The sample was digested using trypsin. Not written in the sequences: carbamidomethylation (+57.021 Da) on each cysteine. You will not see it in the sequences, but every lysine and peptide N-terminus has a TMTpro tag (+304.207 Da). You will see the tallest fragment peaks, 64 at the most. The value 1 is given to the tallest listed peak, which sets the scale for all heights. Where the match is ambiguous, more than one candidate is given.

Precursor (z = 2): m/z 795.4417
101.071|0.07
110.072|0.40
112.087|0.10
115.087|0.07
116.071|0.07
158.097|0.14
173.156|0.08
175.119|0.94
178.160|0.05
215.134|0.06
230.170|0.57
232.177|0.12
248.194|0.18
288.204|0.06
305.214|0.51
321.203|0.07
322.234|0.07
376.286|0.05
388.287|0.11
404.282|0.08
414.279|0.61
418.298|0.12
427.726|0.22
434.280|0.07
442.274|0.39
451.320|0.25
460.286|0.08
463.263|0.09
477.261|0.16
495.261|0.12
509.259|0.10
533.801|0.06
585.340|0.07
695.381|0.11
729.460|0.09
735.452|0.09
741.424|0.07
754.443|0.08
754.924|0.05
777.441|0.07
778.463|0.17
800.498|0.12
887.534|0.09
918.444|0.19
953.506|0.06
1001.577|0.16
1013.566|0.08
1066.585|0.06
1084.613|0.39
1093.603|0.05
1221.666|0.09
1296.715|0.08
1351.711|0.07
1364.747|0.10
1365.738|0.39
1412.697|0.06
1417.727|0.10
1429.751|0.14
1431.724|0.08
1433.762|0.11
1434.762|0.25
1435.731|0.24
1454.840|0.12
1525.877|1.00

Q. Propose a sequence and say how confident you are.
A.
1) HM[+15.9949]NSAGVLATLR (confidence 99%)

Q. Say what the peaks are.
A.
110.072,immonium H
112.087,immonium R-NH3
175.119,y1
288.204,y2
305.214,tag ion
414.279,a1
442.274,b1
460.286,y4
509.259,b7++
729.460,y7
800.498,y8
887.534,y9
918.444,b6
1001.577,y10
1084.613,y11-CH4SO

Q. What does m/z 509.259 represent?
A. m/z 509.259 is labelled b7++, which refers to the first 7 residues (HMNSAGV), charge 2+.

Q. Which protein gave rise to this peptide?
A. 3'(2'),5'-bisphosphate nucleotidase 1 (BPNT1, O95861), residues 278 to 289.

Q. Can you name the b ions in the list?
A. b1, b6 and b7.

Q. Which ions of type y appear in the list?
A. y1, y2, y4, y7, y8, y9 and y10.